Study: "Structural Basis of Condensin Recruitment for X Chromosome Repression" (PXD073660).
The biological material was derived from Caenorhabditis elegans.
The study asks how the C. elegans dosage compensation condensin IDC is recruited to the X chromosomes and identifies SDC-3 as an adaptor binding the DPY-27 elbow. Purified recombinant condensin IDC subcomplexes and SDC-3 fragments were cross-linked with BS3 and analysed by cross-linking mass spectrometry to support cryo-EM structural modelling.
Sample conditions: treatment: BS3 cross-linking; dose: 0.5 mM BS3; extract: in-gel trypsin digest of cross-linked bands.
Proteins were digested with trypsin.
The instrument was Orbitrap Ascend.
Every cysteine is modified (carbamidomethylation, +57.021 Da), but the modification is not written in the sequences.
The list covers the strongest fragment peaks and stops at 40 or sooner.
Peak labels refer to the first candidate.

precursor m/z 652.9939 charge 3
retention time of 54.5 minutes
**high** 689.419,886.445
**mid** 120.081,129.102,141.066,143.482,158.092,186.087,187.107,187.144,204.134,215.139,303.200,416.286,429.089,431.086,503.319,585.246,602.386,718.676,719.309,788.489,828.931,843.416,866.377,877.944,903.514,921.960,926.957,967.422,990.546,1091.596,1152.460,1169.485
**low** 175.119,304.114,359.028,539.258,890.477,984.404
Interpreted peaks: -
Plausible peptides: unidentified
Measured neutral mass: 1955.960 Da